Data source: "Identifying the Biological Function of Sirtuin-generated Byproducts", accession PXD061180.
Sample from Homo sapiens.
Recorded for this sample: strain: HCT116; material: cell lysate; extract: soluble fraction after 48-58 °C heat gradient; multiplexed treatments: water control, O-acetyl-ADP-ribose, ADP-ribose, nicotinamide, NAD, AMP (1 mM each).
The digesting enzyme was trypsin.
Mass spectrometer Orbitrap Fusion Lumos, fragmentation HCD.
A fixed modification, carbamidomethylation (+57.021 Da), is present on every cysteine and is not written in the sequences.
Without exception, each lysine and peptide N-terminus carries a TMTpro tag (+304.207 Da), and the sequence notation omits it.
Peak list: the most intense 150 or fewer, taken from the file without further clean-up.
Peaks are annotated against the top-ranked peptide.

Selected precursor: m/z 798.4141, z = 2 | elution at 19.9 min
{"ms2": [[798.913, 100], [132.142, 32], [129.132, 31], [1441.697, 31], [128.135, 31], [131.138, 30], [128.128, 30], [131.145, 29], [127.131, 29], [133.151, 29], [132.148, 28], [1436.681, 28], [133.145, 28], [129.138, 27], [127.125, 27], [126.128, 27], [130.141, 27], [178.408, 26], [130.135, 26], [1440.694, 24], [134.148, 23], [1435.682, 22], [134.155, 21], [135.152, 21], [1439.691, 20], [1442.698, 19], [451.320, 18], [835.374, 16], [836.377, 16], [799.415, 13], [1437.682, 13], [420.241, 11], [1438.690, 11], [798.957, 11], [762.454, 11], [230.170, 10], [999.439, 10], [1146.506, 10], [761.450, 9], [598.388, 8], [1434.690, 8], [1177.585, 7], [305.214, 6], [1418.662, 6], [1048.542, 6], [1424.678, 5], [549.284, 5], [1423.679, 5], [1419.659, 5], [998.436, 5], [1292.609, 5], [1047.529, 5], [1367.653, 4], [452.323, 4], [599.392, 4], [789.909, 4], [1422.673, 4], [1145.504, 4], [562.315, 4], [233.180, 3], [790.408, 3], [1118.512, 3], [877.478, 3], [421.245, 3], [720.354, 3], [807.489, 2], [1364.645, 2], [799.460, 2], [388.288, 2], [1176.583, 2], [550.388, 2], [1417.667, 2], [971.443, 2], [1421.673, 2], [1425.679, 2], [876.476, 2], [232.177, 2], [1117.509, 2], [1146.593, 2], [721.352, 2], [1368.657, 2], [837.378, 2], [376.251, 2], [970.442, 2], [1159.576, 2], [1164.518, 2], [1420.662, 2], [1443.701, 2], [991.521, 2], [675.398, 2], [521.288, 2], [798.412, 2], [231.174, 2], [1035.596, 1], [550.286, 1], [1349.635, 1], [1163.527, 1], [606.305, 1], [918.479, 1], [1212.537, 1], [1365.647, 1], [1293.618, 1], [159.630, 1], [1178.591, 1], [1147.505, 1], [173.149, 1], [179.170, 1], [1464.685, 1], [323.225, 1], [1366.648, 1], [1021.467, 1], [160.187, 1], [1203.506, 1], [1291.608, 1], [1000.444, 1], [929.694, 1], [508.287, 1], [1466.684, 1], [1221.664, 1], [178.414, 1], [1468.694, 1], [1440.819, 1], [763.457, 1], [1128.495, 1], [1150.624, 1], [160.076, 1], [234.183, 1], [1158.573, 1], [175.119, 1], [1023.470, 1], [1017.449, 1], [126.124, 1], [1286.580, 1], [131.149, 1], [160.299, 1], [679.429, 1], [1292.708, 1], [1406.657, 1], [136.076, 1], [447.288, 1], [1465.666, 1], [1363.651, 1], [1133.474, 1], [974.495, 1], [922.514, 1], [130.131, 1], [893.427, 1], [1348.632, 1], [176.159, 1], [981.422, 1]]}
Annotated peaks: 451.320 = y1, 598.388 = y2, 761.450 = y3, 876.476 = y4, 1176.583 = y7, 420.241 = b1, 549.284 = b2, 606.305 = b3, 720.354 = b4, 835.374 = b5, 998.436 = b6, 1145.504 = b7, 1158.573 = y7-H2O, 521.288 = a2, 970.442 = a6, 1117.509 = a7, 798.412 = prec^2+, 136.076 = imm Y, 305.214 = cleaved tag, 126.124 = reporter ion, 126.128 = reporter ion, 127.125 = reporter ion, 127.131 = reporter ion, 128.128 = reporter ion, 128.135 = reporter ion, 129.132 = reporter ion, 129.138 = reporter ion, 130.131 = reporter ion, 130.135 = reporter ion, 130.141 = reporter ion, 131.138 = reporter ion, 131.145 = reporter ion, 131.149 = reporter ion, 132.142 = reporter ion, 132.148 = reporter ion, 133.145 = reporter ion, 133.151 = reporter ion, 134.148 = reporter ion, 134.155 = reporter ion, 135.152 = reporter ion, 421.245 = b1 isotope, 452.323 = y1 isotope, 550.286 = b2 isotope, 599.392 = y2 isotope, 721.352 = b4 isotope, 836.377 = b5 isotope, 837.378 = b5 2nd isotope
Best hit: DEGNDYFK
Probability: 0.99
PTMs: only the fixed ones; Calculated monoisotopic mass: 1594.8124 Da; Precursor error: +0.8 ppm; Share of listed intensity explained: 55%; Bonds covered: 7 of 7; Protein: Tetratricopeptide repeat protein 4 (TTC4, O95801); Taxon: Homo sapiens; Measured neutral mass: 1594.814 Da; Residues whose order the peaks leave open: none